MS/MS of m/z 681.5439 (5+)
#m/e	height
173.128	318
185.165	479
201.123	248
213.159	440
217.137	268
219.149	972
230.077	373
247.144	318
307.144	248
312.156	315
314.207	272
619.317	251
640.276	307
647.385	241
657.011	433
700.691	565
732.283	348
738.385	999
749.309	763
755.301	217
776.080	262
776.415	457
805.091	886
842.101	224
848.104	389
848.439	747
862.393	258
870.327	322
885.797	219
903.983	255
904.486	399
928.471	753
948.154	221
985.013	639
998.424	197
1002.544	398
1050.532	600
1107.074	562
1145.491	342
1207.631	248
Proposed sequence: VFNDSGEIESIIMLGQKAVVKFKDDEGFC[Carbamidomethyl]K
Estimated probability: 99%
Modified residues: carbamidomethylation on C29
Calculated monoisotopic mass: 3402.6840 Da
Precursor mass error: -0.2 ppm
Share of listed intensity explained: 79%
Bond coverage: 15 of 29
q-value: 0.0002
Source protein: DNA-binding protein modulo (mod, P13469)
Location: 439-468
Protein's organism: Drosophila melanogaster
Neutral mass: 3402.683 Da
Order not shown by the fragments: V1-F2, N3-E7, G15-K21, E26-F28, C29-K30
Peak assignments: 307.144: y_2; 640.276: y_5; 755.301: y_6; 870.327: y_7; 998.424: y_8; 1145.491: y_9; 928.471: y_16^2+; 619.317: y_16^3+; 985.013: y_17^2+; 657.011: y_17^3+; 1050.532: y_18^2+; 700.691: y_18^3+; 1107.074: y_19^2+; 738.385: y_19^3+; 776.080: y_20^3+; 805.091: y_21^3+; 848.104: y_22^3+; 885.797: y_23^3+; 247.144: b_2; 749.309: b_7; 862.393: b_8; 732.283: b_7-NH3; 219.149: a_2; 173.128: int. SI-CO; 201.123: int. SI; 230.077: int. ND; 314.207: int. SII; 776.415: y_20^3+ isotope; 848.439: y_22^3+ isotope

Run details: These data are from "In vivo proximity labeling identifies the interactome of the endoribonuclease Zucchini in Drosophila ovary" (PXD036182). The sample was sourced from Drosophila melanogaster. Experimental condition: material: ovary; extract: streptavidin-enriched biotinylated peptides. Digestion was done with trypsin. Spectra from Orbitrap Eclipse, fragmentation method HCD.